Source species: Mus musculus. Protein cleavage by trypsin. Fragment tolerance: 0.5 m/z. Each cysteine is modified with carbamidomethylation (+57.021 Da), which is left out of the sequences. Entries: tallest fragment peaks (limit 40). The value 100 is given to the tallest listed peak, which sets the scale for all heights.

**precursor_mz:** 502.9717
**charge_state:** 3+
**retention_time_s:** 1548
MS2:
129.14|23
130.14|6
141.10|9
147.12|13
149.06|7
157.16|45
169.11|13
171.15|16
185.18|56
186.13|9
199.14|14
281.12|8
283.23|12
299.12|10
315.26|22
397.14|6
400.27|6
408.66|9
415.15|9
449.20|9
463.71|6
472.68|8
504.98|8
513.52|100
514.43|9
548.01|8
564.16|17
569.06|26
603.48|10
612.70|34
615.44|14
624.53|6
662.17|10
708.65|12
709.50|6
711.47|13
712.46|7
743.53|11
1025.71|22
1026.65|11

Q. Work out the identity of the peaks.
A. y1 +K at 147.12, y3 +PA at 315.26, y7 at 615.44, y8 +K at 743.53, y11 +PGK at 1025.71, y11^2 at 513.52, y12^2 +T at 564.16, y13^2 +P at 612.70, y13^3 at 408.66, y14^2 +V at 662.17, b2 +AL at 185.18, y1-H2O at 129.14, y13-H2O^2 at 603.48, a2 at 157.16, y11 iso1 at 1026.65

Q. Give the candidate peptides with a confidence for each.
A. ALVPTPGKKGAATPAK (99%)